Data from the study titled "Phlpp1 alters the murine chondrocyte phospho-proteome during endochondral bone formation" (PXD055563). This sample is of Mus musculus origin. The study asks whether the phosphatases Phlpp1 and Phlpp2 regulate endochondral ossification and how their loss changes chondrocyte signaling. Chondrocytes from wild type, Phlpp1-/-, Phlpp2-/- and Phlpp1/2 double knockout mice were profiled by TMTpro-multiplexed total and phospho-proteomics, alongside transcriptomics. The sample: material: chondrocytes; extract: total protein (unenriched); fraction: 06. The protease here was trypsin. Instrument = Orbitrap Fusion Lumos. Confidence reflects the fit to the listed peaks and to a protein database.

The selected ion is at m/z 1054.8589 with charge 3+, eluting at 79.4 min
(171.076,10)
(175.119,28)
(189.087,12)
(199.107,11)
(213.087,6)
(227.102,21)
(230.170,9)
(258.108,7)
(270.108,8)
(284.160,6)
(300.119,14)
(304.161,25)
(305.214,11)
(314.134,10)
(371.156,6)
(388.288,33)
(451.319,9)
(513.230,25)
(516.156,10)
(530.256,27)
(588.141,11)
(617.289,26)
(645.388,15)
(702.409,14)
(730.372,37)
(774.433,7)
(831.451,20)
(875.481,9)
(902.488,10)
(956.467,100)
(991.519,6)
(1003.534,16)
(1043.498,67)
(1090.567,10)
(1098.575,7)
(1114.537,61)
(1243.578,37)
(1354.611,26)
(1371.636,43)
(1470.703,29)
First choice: TSEAGPDK(+304.21)ETASTLVQEASPELSPEER (secure, 99%)
PTMs: a TMTpro tag on K8; Chemical formula: C126[13C]7H217N33[15N]2O53; Calculated monoisotopic mass: 3161.5537 Da; Protein match: Cholesin (Chlsn, Q9CXL3); Protein positions: 30-56; Species: Mus musculus; Observed mass: 3161.555 Da; Residues the ladder does not order: T1-S2, E3-K8, E9-L14, P20-E21, P24-E25
Identified fragments:
171.076: b2-H2O
175.119: y1
189.087: b2
199.107: int(PE-CO)
213.087: int(PD)
227.102: int(PE)
258.108: int(QE)
270.108: int(GPD)
300.119: b3-H2O
304.161: y2
305.214: cleaved tag
314.134: int(SPE)
371.156: b4-H2O
513.230: y4-NH3
530.256: y4
617.289: y5
645.388: int(PDK(+304.21))
702.409: int(GPDK(+304.21))
730.372: y6
774.433: int(PDK(+304.21)E)
875.481: int(PDK(+304.21)ET)
956.467: y8
1043.498: y9
1090.567: b8
1114.537: y10
1243.578: y11
1354.611: y12-NH3
1371.636: y12
1470.703: y13